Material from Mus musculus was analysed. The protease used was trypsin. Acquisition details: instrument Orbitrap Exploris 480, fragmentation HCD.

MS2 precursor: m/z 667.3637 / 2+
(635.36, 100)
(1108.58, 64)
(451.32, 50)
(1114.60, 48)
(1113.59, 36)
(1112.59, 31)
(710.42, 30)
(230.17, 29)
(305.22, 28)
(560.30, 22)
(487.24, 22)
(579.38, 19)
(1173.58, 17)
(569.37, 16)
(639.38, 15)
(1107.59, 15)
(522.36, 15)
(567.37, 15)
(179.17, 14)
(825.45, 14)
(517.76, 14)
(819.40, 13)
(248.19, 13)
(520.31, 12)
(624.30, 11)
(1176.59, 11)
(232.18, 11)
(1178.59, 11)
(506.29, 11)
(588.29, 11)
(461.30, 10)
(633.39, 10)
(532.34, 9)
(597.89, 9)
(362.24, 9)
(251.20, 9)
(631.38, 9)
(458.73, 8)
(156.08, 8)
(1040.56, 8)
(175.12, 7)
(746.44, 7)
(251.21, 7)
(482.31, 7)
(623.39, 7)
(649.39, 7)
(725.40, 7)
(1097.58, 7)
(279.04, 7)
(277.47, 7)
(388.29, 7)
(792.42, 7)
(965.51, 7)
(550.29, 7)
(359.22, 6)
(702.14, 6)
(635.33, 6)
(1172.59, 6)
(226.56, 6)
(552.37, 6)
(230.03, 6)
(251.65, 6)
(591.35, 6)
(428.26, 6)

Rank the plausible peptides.
  (+304.21)-GM(+15.99)DMGAK(+304.21) - very high

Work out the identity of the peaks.
451.32	y1
522.36	y2
579.38	y3
710.42	y4
825.45	y5
362.24	b1
624.30	b3
560.30	b3-CH4SO
819.40	b6-CH4SO
635.36	prec-CH4SO²⁺
305.22	intact tag

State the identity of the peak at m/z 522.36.
For m/z 522.36, the assignment is y2: the last 2 residues (AK), charge 1+.

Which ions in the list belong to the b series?
b1 and b3.

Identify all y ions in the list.
y1, y2, y3, y4 and y5.

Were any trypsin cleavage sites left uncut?
None.